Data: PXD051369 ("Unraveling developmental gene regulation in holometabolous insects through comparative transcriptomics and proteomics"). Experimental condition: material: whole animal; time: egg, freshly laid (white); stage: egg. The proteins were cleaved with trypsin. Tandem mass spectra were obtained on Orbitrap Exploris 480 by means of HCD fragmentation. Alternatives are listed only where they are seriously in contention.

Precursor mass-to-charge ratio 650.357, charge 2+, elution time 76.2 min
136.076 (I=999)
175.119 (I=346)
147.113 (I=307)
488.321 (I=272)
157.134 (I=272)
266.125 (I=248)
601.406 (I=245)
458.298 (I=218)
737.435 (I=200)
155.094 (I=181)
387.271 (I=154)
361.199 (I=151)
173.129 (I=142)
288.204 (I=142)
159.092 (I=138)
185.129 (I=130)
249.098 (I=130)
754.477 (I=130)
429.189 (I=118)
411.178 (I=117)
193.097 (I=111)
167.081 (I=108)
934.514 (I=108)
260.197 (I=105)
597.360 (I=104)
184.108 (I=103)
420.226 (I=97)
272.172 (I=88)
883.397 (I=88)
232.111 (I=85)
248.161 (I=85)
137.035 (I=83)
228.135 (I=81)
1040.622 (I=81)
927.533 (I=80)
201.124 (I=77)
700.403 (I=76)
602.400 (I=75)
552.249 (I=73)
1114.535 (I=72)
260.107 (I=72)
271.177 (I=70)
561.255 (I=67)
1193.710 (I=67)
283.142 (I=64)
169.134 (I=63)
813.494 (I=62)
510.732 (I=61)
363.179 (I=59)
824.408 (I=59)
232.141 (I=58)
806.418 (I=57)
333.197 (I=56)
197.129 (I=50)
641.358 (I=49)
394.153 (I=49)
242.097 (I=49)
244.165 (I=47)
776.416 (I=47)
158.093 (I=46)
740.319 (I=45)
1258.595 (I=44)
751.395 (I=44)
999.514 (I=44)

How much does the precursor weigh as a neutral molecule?
That works out to 1298.699 Da: (m/z − 1.00728) × 2.

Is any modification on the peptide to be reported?
None to report.

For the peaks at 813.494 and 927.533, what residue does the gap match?
The gap is 114.039, which matches asparagine (N), residue mass 114.043.

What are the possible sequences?
QMLNLNQPLTK [99%]

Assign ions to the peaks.
y1+: 147.113
a2+: 232.111
b2-H2O+: 242.097
y2+: 248.161
b2+: 260.107
y4+: 458.298
precursor-H2O++: 641.358
y6+: 700.403
y7+: 813.494
b7-H2O+: 824.408
y8+: 927.533
y9+: 1040.622

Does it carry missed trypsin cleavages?
Zero missed sites.

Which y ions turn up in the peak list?
y1, y2, y4, y6, y7, y8 and y9.